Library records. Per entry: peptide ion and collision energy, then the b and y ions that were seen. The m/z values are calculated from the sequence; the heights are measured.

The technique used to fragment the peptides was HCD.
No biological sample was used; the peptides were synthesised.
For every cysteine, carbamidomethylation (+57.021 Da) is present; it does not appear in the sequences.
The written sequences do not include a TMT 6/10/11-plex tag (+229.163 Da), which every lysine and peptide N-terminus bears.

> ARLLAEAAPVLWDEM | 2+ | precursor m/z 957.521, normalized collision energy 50
pico 150.058 intens. 46 "y1"
pico 301.207 intens. 52 "b1"
pico 457.308 intens. 56 "b2"
pico 477.800 intens. 92 "b7++"
pico 513.319 intens. 50 "b8++"
pico 561.845 intens. 8 "b9++"
pico 570.393 intens. 15 "b3"
pico 683.477 intens. 15 "b4"
pico 754.514 intens. 23 "b5"
pico 883.556 intens. 100 "b6"
pico 954.593 intens. 44 "b7"
pico 1025.630 intens. 21 "b8"

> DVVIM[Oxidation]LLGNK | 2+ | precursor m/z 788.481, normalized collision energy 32
pico 345.197 intens. 44 "b1"
pico 376.276 intens. 44 "y1"
pico 444.266 intens. 56 "b2"
pico 490.319 intens. 22 "y2"
pico 543.334 intens. 100 "b3"
pico 547.340 intens. 89 "y3"
pico 656.418 intens. 67 "b4"
pico 660.424 intens. 56 "y4"
pico 773.508 intens. 33 "y5"
pico 803.453 intens. 22 "b5"
pico 916.538 intens. 22 "b6"
pico 920.544 intens. 22 "y6"
pico 1029.622 intens. 22 "b7"
pico 1033.628 intens. 22 "y7"
pico 1132.696 intens. 11 "y8"

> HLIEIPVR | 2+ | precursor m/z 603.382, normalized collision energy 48
pico 175.119 intens. 94 "y1"
pico 274.187 intens. 4 "y2"
pico 361.724 intens. 7 "b4++"
pico 367.229 intens. 100 "b1"
pico 371.240 intens. 44 "y3"
pico 480.313 intens. 81 "b2"
pico 484.324 intens. 48 "y4"
pico 593.397 intens. 32 "b3"
pico 613.367 intens. 6 "y5"
pico 722.440 intens. 42 "b4"
pico 726.451 intens. 10 "y6"
pico 835.524 intens. 3 "b5"
pico 839.535 intens. 11 "y7"

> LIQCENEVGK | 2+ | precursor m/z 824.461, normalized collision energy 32
pico 343.254 intens. 100 "b1"
pico 376.276 intens. 21 "y1"
pico 433.297 intens. 72 "y2"
pico 456.338 intens. 69 "b2"
pico 532.366 intens. 43 "y3"
pico 584.397 intens. 41 "b3"
pico 661.408 intens. 16 "y4"
pico 744.428 intens. 15 "b4"
pico 775.451 intens. 31 "y5"
pico 873.470 intens. 20 "b5"
pico 904.494 intens. 19 "y6"
pico 987.513 intens. 15 "b6"
pico 1064.524 intens. 37 "y7"
pico 1116.556 intens. 37 "b7"
pico 1192.583 intens. 39 "y8"
pico 1215.624 intens. 25 "b8"
pico 1272.646 intens. 8 "b9"
pico 1305.667 intens. 35 "y9"